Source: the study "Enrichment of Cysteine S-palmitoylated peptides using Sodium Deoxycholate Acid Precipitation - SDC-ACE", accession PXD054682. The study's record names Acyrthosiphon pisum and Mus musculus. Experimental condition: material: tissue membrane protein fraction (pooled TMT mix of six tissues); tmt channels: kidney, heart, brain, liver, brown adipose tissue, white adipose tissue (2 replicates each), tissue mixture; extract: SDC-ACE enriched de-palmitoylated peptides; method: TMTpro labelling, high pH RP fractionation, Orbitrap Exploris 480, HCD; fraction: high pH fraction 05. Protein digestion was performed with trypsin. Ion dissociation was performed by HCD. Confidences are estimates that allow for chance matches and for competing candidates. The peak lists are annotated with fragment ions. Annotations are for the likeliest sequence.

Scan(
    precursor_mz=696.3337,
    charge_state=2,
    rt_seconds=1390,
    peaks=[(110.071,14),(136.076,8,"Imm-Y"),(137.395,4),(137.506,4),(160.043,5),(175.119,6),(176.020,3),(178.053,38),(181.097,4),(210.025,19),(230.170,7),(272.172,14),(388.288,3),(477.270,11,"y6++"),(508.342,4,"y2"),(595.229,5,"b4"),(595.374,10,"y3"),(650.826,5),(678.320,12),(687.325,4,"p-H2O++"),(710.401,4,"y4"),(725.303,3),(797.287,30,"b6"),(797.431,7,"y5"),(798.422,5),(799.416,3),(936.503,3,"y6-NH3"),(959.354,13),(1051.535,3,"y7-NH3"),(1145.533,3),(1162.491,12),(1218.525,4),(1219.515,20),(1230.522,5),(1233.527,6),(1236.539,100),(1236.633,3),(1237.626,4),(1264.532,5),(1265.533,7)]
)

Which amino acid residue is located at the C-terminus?
Lysine (K).

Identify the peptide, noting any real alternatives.
YC(cam)DRSDSGK(tmtpro) [99%]

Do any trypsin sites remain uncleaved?
Number missed: 1, directly after R4.

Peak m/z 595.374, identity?
m/z 595.374 is labelled y3, which refers to the last 3 residues (SGK), charge 1+.

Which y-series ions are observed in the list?
y2, y3, y4, y5 and y6.